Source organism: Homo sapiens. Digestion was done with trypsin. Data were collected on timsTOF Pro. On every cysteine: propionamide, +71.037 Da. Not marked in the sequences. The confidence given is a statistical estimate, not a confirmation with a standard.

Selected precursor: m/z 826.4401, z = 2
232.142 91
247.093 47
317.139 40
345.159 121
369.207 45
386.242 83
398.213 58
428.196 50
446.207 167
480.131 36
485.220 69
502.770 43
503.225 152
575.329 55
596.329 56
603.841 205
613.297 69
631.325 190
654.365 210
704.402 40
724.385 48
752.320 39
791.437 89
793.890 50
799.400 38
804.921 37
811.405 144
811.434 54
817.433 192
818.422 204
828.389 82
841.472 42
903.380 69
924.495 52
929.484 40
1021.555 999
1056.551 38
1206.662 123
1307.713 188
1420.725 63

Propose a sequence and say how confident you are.
  ACVTGKPISQGGIHGR: 0.99

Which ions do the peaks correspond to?
y10 = 1021.555, y13 2+ = 654.365, y12 2+ = 603.841, precursor-H2O 2+ = 817.433, b6 = 631.325, y13 = 1307.713, b4 = 446.207, b5 = 503.225, y8 = 811.405, y12 = 1206.662, b3 = 345.159, y2 = 232.142, int VTGK = 386.242, b5-H2O = 485.220, b14 = 1420.725, y6 = 596.329, y11 2+ = 575.329, y9 = 924.495, b4-H2O = 428.196, y7 = 724.385, y10-NH3 2+ = 502.770, b8 = 841.472, b10 = 1056.551

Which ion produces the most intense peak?
The peak at m/z 1021.555 belongs to y10, i.e. the last 10 residues (PISQGGIHGR), charge 1+.

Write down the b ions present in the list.
b3, b4, b5, b6, b8, b10 and b14.

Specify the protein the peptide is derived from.
Glutamate dehydrogenase 2, mitochondrial (GLUD2, P49448), residues 253 to 268 (shared; other genes: 1).